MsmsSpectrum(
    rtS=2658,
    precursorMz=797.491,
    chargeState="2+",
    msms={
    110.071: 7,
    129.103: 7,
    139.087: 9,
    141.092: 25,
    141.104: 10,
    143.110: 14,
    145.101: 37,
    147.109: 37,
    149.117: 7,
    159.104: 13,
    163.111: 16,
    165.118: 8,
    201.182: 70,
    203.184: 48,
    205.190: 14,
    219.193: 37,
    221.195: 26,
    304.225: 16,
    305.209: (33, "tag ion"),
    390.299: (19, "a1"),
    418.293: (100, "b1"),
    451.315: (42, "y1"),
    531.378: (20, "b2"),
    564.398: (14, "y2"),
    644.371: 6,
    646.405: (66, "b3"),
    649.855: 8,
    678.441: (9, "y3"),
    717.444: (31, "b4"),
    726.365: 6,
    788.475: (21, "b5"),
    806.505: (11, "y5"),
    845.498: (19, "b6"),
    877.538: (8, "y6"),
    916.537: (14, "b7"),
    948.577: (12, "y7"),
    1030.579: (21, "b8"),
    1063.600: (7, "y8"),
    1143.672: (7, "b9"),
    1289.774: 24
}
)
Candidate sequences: {"[iTRAQ8plex]-LLDAAGANLK[iTRAQ8plex]": 0.99}
Mods: an iTRAQ 8-plex tag on the N-terminus and an iTRAQ 8-plex tag on K10 | Explained intensity: 50% | Residues the ladder does not order: none

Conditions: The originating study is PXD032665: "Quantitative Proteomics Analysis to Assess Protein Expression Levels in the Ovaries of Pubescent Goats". Source species: Capra hircus. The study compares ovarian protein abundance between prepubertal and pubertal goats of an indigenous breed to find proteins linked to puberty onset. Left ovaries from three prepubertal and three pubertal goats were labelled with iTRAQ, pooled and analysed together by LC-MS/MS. Recorded for this sample: strain: Anhui white goat; material: ovary; itraq mix: prepubertal and pubertal ovaries. The digestion used trypsin. Spectra from Q Exactive HF.